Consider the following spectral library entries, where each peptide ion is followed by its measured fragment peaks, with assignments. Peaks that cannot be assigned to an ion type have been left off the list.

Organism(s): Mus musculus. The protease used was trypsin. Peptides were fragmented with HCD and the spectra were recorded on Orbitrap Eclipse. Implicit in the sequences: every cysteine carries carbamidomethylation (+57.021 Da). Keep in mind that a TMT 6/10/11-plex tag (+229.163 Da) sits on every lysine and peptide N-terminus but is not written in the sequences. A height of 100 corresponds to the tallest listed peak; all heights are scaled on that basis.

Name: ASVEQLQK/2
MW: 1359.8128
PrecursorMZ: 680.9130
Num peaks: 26
230.170 100 cleaved tag
240.097 2 int(EQ-18)
258.108 4 int(EQ)
273.212 18 a1
301.207 21 b1
360.244 7 a2
370.228 3 b2-18
376.275 31 y1
388.239 30 b2
459.312 14 a3
469.297 3 b3-18
486.325 2 y2-18
487.307 21 b3
504.333 16 y2
588.354 8 a4
616.349 28 b4
617.417 10 y3
716.413 9 a5
728.449 4 y4-17
744.408 29 b5
745.475 8 y4
829.497 4 a6
857.491 11 b6
874.518 10 y5
985.549 5 b7
1060.617 6 y7
Estimated probability: 99%